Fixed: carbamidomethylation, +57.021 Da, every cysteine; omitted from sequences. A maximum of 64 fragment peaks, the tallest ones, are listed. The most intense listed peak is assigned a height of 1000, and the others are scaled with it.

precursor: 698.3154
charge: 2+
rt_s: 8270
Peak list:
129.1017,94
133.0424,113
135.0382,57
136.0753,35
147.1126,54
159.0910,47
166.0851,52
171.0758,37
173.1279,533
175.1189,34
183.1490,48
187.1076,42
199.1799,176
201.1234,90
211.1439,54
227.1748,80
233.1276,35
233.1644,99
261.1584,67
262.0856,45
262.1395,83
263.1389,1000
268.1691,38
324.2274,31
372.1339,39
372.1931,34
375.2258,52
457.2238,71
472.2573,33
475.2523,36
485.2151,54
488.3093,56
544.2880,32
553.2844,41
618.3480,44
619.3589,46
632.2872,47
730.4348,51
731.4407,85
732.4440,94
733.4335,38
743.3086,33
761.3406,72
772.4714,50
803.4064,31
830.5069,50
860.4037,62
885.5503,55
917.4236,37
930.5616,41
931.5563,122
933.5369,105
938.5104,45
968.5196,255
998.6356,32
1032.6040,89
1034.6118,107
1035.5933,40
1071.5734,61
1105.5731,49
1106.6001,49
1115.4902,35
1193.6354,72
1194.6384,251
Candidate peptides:
1. CGPGLFEVGSEPF, 99%
PTMs: only the fixed ones | Molecular formula: C63H90N14O20S | Calculated mass: 1394.6177 Da | Matched intensity: 29% | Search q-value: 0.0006 | Protein: Retinoid isomerohydrolase (RPE65, Q16518) | Species: Homo sapiens | Neutral mass: 1394.616 Da | Cleavage: one end was not made by the enzyme
Annotated peaks:
ion	m/z
a1	133.0424
y1	166.0851
y2	263.1389
b4	372.1339
a5	457.2238
b5	485.2151
b6	632.2872
b7-H2O	743.3086
b7	761.3406
b8	860.4037
b9	917.4236
b11-H2O	1115.4902

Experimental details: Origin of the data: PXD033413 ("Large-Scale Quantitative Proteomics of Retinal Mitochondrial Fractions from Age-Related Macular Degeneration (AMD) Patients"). The sample is from Homo sapiens. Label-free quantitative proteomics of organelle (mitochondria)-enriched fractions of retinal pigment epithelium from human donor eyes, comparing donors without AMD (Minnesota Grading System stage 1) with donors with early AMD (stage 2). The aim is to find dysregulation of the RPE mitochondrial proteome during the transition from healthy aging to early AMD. Sample conditions: material: retinal pigment epithelium, organelle-enriched fraction; clinical group: early AMD (Minnesota Grading System stage 2). Digested with trypsin. Spectra from Orbitrap Fusion Lumos.